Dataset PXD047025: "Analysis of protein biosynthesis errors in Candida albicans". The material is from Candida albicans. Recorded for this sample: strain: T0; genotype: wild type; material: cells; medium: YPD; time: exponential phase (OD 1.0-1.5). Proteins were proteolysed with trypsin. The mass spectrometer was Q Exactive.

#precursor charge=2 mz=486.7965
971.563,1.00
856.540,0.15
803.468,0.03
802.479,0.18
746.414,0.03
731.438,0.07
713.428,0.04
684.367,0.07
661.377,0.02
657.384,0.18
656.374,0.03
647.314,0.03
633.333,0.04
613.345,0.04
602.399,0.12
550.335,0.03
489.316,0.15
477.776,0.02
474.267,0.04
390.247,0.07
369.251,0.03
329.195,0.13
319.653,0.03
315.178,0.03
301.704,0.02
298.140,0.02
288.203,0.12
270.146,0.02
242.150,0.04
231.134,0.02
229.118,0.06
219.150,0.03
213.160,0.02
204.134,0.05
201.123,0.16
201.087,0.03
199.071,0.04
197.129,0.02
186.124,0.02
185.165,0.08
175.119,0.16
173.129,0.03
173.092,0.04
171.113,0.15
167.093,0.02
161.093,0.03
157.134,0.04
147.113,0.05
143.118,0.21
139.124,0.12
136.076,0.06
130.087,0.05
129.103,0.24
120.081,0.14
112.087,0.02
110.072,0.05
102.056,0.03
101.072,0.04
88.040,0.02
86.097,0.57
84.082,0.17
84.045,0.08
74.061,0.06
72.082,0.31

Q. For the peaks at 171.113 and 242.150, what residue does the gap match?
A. The separation is 71.037, consistent with alanine (A) at residue mass 71.037.

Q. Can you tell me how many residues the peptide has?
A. Peptide length = 9 residues.

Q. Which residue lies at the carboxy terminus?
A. Arginine, i.e. R.

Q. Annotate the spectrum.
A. 175.119 (y1+ +R) | 390.247 (y3+ +SK) | 489.316 (y4+ +V) | 602.399 (y5+ +L) | 301.704 (y5++) | 731.438 (y6+ +E) | 802.479 (y7+ +A) | 171.113 (b2+ +GL) | 242.150 (b3+ +A) | 713.428 (y6-H2O+) | 143.118 (a2+) | 72.082 (imm. V) | 84.045 (imm. E-H2O) | 84.082 (imm. K-NH3) | 86.097 (imm. L/I) | 102.056 (imm. E) | 112.087 (imm. R-NH3)

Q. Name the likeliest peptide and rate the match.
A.
- GLAELVSKR	99%